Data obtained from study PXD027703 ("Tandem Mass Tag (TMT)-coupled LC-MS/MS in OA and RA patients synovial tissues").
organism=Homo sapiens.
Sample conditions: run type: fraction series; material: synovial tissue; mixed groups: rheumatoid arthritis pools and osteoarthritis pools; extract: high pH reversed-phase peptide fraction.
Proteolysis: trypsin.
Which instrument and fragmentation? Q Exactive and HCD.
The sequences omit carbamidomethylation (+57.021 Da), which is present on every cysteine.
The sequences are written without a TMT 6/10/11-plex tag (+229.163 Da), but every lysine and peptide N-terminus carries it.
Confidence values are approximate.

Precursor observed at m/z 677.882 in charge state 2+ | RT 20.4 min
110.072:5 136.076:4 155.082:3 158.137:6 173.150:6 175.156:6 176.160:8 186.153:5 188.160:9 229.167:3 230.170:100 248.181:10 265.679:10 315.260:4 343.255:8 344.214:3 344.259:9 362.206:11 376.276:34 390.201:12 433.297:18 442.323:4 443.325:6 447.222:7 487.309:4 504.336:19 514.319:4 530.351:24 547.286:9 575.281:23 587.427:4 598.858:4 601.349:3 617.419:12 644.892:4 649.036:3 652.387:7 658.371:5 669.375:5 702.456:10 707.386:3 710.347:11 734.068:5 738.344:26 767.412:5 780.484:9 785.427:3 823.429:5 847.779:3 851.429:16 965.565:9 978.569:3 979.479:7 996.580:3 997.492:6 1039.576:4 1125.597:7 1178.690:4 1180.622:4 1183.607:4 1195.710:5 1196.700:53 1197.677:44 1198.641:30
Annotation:
376.276 y(1) +K
504.336 y(2) +Q
617.419 y(3) +I
780.484 y(4) +Y
965.565 y(6) +GQ
390.201 b(1) +C
447.222 b(2) +G
575.281 b(3) +Q
738.344 b(4) +Y
851.429 b(5) +I
979.479 b(6) +Q
487.309 y(2)-NH3
362.206 a(1)
547.286 a(3)
710.347 a(4)
823.429 a(5)
669.375 precursor-NH3 2+
136.076 imm. Y
230.170 intact tag
Shortlist:
- CGQYIQK, near certain, 99%
Elemental formula: C54[13C]8H101N13[15N]2O16S; Calculated mass: 1353.7481 Da; Bonds covered: 6 of 6; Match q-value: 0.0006